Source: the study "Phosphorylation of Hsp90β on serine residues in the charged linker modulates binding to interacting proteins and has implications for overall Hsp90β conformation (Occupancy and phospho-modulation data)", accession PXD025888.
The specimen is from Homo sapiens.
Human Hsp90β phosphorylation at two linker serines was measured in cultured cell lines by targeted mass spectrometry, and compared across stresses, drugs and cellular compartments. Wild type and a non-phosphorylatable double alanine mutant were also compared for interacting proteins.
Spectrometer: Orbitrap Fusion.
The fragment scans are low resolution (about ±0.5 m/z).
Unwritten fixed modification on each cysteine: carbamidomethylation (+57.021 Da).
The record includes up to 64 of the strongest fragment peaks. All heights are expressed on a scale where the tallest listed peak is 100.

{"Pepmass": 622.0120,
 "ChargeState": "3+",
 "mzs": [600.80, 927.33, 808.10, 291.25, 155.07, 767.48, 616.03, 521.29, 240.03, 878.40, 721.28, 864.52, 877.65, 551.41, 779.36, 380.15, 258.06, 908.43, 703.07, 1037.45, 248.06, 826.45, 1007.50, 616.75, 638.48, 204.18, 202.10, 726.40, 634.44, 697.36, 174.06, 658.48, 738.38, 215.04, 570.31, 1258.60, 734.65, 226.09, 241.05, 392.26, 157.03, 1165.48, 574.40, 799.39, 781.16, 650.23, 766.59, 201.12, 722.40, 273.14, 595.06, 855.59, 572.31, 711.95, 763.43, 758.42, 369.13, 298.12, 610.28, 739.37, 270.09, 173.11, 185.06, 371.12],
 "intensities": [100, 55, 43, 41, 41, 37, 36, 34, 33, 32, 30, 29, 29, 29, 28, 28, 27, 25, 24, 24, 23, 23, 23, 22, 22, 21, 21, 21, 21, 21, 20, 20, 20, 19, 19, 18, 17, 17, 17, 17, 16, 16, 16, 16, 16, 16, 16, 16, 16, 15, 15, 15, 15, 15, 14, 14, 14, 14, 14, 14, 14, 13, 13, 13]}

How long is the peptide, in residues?
A total of 15 residues.

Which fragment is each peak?
155.07 is y1 +K[Label:13C(6)15N(2)], 291.25 is y2 +K[Label:13C(6)15N(2)], 521.29 is y4 +TE, 634.44 is y5 +I, 763.43 is y6 +E, 878.40 is y7 +D, 1007.50 is y8 +E, 572.31 is y9^2 +K[Label:13C(6)15N(2)], 1258.60 is y10 +D, 808.10 is y13^2 +EQV, 864.52 is y14^2 +I, 721.28 is b6, 551.41 is b9^2 +K[Label:13C(6)15N(2)]ED, 855.59 is b14^2 or y14-H2O^2, 722.40 is b6 isotope

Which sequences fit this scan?
K[Label:13C(6)15N(2)]IEQVDK[Label:13C(6)15N(2)]EDEITEK[Label:13C(6)15N(2)]K[Label:13C(6)15N(2)] (0.99)